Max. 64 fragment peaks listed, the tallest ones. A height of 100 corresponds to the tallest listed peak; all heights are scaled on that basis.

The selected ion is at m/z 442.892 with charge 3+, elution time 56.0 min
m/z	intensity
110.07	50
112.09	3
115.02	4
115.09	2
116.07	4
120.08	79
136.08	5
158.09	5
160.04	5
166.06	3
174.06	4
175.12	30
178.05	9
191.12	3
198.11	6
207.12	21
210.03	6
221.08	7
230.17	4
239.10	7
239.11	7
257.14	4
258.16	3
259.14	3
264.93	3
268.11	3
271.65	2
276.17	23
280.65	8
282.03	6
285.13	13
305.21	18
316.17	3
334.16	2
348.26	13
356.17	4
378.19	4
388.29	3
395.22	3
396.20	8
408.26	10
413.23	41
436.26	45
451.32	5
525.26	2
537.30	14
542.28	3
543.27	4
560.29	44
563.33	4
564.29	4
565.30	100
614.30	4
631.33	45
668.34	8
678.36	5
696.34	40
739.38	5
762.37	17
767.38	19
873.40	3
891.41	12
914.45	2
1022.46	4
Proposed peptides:
1. [TMTpro]-MEMAFHTR | 0.99
Mods: a TMTpro tag on the N-terminus; Chemical formula: C51[13C]7H92N14[15N]2O15S2; Bond coverage: 7 of 7; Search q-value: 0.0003; Source protein: Neurolysin, mitochondrial (Nln, Q91YP2); Residues the ladder does not order: none
Peak annotations:
110.07	50	imm. H
112.09	3	imm. R-NH3
115.02	4	n/a
115.09	2	n/a
116.07	4	n/a
120.08	79	imm. F
136.08	5	n/a
158.09	5	y1-NH3
160.04	5	n/a
166.06	3	n/a
174.06	4	n/a
175.12	30	y1
178.05	9	n/a
191.12	3	n/a
198.11	6	y3-H2O²⁺
207.12	21	y3²⁺
210.03	6	n/a
221.08	7	n/a
230.17	4	n/a
239.10	7	n/a
239.11	7	internal-HT
257.14	4	internal-FH-CO
258.16	3	y2-H2O
259.14	3	y2-NH3
264.93	3	n/a
268.11	3	n/a
271.65	2	y4-H2O²⁺
276.17	23	y2
280.65	8	y4²⁺
282.03	6	n/a
285.13	13	internal-FH
305.21	18	whole tag
316.17	3	y5²⁺
334.16	2	n/a
348.26	13	n/a
356.17	4	internal-AFH
378.19	4	n/a
388.29	3	n/a
395.22	3	y3-H2O
396.20	8	y3-NH3
408.26	10	a1
413.23	41	y3
436.26	45	b1
451.32	5	n/a
525.26	2	n/a
537.30	14	a2
542.28	3	y4-H2O
543.27	4	y4-NH3
560.29	44	y4
563.33	4	n/a
564.29	4	n/a
565.30	100	b2
614.30	4	y5-NH3
631.33	45	y5
668.34	8	a3
678.36	5	n/a
696.34	40	b3
739.38	5	a4
762.37	17	y6
767.38	19	b4
873.40	3	y7-H2O
891.41	12	y7
914.45	2	b5
1022.46	4	n/a

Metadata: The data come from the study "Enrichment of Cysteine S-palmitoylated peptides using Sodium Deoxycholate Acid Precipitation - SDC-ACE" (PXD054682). The study's record names Acyrthosiphon pisum and Mus musculus. Experimental condition: material: tissue membrane protein fraction (pooled TMT mix of six tissues); tmt channels: kidney, heart, brain, liver, brown adipose tissue, white adipose tissue (2 replicates each), tissue mixture; extract: SDC-ACE enriched de-palmitoylated peptides; method: TMTpro labelling, high pH RP fractionation, Orbitrap Exploris 480, HCD; fraction: high pH fraction 05. Enzymatic digestion was performed using trypsin. Tandem mass spectra were obtained by HCD.